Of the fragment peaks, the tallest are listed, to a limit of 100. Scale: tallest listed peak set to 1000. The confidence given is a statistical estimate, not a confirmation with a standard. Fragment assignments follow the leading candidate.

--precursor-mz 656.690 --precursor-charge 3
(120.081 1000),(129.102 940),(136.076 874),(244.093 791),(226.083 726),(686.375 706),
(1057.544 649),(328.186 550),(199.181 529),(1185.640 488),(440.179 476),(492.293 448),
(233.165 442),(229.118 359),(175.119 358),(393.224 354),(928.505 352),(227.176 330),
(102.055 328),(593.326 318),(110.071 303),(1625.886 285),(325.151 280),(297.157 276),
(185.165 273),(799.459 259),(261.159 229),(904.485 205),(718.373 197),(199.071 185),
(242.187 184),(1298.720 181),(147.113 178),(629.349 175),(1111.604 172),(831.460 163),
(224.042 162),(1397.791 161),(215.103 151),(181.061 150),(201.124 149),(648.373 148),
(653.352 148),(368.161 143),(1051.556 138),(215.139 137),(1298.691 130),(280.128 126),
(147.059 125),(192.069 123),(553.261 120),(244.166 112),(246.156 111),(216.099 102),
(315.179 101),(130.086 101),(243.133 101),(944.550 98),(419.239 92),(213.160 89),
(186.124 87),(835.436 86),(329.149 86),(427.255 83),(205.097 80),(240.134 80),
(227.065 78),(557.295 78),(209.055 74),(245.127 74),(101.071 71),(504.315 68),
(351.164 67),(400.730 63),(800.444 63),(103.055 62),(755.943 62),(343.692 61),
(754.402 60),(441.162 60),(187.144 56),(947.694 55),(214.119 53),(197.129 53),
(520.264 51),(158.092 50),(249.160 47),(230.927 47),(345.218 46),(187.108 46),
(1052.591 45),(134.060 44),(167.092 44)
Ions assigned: 175.119 -> y1 +R; 246.156 -> y2 +A; 393.224 -> y3 +F; 492.293 -> y4 +V; 629.349 -> y5 +H; 315.179 -> y5 2+; 686.375 -> y6 +G; 343.692 -> y6 2+; 799.459 -> y7 +L; 928.505 -> y8 +E; 1057.544 -> y9 +E; 1185.640 -> y10 +K; 593.326 -> y10 2+; 1298.720 -> y11 +I; 1397.791 -> y12 +V; 755.943 -> y13 2+ +L; 1625.886 -> y14 +D; 244.093 -> b2 +EN; 158.092 -> y1-NH3; 520.264 -> y9-H2O 2+; 226.083 -> b2-H2O; 227.065 -> b2-NH3; 325.151 -> b3-H2O; 440.179 -> b4-H2O; 441.162 -> b4-NH3; 553.261 -> b5-H2O; 102.055 -> a1; 216.099 -> a2; 185.165 -> internal LV-CO; 186.124 -> internal NV-CO; 187.108 -> internal VD-CO; 201.124 -> internal DL-CO; 213.160 -> internal LV; 214.119 -> internal NV; 215.103 -> internal VD; 215.139 -> internal EL-CO; 229.118 -> internal DL; 242.187 -> internal IK; 243.133 -> internal EL; 328.186 -> internal VDL; 329.149 -> internal NVD; 427.255 -> internal VDLV; 110.071 -> immonium H; 120.081 -> immonium F
Ranked matches:
1) ENVDLVIKEELGHVFAR (prob. 99%)
Matched intensity: 60% | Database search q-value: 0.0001 | Measured neutral mass: 1967.048 Da | Order taken from the database: E1-N2

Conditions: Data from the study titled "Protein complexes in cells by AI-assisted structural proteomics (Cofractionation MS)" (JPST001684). organism=Bacillus subtilis subsp. subtilis str. 168. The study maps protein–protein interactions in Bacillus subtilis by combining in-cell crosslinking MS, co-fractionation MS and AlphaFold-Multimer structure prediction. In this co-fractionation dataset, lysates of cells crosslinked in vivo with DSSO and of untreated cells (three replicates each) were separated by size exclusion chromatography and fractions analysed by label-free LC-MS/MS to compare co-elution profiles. Recorded for this sample: strain: 168. Digestion: trypsin. The mass spectrometer used for acquisition was Q Exactive.